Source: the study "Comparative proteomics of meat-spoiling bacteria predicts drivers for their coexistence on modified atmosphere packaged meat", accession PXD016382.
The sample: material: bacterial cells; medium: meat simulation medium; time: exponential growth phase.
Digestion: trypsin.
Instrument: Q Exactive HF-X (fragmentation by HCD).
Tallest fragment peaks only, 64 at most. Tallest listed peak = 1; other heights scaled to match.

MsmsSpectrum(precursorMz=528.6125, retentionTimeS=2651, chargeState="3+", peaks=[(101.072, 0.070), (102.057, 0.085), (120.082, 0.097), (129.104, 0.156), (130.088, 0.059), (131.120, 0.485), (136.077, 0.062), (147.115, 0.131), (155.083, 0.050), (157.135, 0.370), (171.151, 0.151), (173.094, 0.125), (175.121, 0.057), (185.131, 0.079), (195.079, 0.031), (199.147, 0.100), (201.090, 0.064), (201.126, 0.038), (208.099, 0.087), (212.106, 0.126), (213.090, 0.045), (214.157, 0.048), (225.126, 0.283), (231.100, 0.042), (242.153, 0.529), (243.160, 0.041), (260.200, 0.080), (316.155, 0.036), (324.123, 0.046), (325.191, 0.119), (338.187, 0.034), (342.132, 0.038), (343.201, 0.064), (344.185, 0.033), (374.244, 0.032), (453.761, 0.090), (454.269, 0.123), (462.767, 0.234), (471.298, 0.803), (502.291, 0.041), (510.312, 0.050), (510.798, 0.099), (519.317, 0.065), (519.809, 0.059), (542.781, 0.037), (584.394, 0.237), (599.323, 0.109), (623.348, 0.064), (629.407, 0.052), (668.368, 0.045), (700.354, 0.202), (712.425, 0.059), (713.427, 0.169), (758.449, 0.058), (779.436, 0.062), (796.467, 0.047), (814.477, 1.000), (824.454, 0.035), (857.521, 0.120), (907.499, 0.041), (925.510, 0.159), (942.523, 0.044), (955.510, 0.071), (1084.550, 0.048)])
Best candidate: AISDLENEKFVYR
How sure: almost certain
Competing matches: nothing close
Mods: none | Monoisotopic mass: 1582.7991 Da | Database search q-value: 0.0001
Annotated peaks:
175.121 → y1
338.187 → y2
712.425 → y5
955.510 → y7
1084.550 → y8
542.781 → y8^2
599.323 → y9^2
700.354 → y11^2
185.131 → b2
157.135 → a2
102.057 → E immonium
120.082 → F immonium
136.077 → Y immonium